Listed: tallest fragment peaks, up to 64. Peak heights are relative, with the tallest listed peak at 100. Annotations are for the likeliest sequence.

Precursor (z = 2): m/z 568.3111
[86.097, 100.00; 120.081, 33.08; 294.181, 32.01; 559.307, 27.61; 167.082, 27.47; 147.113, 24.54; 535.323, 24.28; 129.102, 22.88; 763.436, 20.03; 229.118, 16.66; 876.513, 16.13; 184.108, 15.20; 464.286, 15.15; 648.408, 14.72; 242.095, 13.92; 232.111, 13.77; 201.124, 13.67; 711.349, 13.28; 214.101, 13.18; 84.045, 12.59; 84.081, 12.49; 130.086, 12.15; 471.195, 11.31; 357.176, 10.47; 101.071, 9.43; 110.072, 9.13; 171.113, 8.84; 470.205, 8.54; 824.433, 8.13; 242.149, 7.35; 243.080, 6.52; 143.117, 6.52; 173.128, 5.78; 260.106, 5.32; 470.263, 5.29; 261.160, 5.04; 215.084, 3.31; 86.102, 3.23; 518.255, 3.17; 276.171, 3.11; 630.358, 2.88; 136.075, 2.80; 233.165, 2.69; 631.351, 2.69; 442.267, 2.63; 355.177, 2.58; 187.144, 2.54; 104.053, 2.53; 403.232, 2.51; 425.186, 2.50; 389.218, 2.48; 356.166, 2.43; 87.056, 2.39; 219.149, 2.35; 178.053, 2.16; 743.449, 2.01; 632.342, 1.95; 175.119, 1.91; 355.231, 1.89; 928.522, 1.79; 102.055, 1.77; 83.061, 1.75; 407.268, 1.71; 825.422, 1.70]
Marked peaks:
  84.045 immonium Q-NH3
  84.081 immonium K-NH3
  86.097 immonium L/I
  101.071 a1
  104.053 immonium M
  120.081 immonium F
  129.102 y1-H2O
  130.086 y1-NH3
  143.117 internal GI-CO
  147.113 y1
  171.113 internal GI
  201.124 internal LD-CO
  229.118 internal LD
  232.111 a2
  233.165 internal IF-CO
  242.095 b2-H2O
  242.149 internal IAG
  243.080 b2-NH3
  260.106 b2
  261.160 internal IF
  276.171 y2-H2O
  294.181 y2
  355.177 b3-H2O
  355.231 internal IAGI
  356.166 b3-NH3
  357.176 internal DIAG
  389.218 internal AGIF
  407.268 y3
  464.286 y4
  470.205 b4-H2O
  471.195 b4-NH3
  535.323 y5
  559.307 precursor-H2O 2+
  648.408 y6
  711.349 b7-H2O
  763.436 y7
  824.433 b8-H2O
  825.422 b8-NH3
  876.513 y8
Peptide call: QMLDIAGIFK (prob. 0.99)
Mods: none | Calculated mass: 1134.6107 Da | Bonds covered: 8 of 9 | From protein: 4-hydroxy-2-oxoglutarate aldolase, mitochondrial (NEMVEDRAFT_v1g82674, A7RIM3) | Species: Nematostella vectensis | Neutral mass: 1134.608 Da | Residues whose order the peaks leave open: Q1-M2

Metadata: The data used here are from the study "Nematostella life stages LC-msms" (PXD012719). The biological source of the sample is Nematostella vectensis. Digestion of the proteins employed trypsin. Fragmentation was carried out by HCD, with Q Exactive as the instrument.